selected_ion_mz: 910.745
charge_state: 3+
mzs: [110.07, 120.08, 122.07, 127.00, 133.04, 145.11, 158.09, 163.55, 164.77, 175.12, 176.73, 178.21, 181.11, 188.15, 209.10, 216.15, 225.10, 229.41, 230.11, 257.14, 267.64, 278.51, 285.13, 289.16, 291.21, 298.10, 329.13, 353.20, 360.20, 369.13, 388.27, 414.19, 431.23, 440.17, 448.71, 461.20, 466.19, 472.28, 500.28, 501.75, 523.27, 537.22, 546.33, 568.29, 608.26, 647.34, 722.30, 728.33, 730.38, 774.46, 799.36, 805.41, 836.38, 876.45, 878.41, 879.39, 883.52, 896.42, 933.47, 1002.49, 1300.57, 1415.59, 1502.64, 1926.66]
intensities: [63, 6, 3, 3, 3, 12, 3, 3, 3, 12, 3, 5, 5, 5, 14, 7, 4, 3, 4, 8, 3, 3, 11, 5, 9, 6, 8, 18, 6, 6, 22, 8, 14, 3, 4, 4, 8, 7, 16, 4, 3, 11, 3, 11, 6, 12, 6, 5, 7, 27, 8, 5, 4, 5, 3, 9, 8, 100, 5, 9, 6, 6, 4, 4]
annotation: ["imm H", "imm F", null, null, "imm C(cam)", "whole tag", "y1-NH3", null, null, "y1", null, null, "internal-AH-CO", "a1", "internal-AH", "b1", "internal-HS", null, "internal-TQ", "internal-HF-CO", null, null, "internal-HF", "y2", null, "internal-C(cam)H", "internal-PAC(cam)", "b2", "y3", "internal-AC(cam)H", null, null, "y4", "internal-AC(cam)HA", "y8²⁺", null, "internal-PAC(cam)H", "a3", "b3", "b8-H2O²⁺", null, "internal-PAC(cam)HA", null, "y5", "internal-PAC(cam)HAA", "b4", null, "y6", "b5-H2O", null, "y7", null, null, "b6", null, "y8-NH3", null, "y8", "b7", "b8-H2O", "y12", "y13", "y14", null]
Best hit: (itraq4)-AHFFTQGSAHSDTTSDPAC(cam)HAANR - 99%
PTMs: an iTRAQ 4-plex tag on the N-terminus and carbamidomethylation on C19; Matched intensity: 77%; Protein: Arylsulfatase A (Arsa, P50428)

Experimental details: Sample from Mus musculus. Recorded for this sample: material: sperm; itraq mix: Cmtm4 knockout and wild type. enzyme=trypsin. Mass spectrometer used: Q Exactive.